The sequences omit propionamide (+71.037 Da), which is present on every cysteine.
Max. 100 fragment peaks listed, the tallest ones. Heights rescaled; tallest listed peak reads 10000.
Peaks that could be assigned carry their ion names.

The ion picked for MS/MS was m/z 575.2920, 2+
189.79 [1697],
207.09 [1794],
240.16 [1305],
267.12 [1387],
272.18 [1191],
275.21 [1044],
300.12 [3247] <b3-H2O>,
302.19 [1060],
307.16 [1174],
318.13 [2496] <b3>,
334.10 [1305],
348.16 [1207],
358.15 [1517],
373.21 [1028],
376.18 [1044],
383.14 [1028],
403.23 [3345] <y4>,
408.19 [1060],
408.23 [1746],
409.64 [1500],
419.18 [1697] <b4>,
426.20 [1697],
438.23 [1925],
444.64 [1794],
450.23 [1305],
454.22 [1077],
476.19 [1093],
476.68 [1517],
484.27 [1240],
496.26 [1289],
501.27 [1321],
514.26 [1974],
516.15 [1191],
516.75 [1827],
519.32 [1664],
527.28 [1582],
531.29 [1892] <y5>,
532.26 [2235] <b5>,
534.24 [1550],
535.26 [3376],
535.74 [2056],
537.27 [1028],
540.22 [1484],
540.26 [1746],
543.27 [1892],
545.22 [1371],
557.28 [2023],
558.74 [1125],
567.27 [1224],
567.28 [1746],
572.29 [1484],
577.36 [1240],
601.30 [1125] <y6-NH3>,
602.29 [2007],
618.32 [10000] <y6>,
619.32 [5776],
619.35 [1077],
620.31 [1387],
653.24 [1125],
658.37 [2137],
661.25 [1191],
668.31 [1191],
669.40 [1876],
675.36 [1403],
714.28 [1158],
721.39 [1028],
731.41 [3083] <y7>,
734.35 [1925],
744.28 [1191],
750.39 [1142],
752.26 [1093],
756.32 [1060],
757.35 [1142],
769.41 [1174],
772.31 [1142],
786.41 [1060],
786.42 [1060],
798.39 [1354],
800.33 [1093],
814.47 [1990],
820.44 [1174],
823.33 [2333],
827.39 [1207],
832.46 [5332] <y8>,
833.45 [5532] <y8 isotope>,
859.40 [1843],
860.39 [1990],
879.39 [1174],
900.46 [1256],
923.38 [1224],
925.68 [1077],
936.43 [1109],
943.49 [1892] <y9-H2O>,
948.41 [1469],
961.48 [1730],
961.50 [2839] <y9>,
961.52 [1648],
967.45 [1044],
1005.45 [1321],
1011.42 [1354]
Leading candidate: TSETLSQAGQK (prob. 99%)
Modified residues: none
Elemental formula: C46H80N14O20
Error: +1.8 ppm
Intensity explained: 26%
Backbone bonds with an ion: 6 of 10
Taxon: Homo sapiens
Stretches of unproven order: T1-S2, A8-K11

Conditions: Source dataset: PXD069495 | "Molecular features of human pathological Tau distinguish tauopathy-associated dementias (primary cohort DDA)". Sample origin: Homo sapiens. Sample conditions: material: cerebral cortex; clinical group: Alzheimer disease; extract: sarkosyl-insoluble fraction. The proteins were cleaved with trypsin. Analysis was carried out on timsTOF Pro.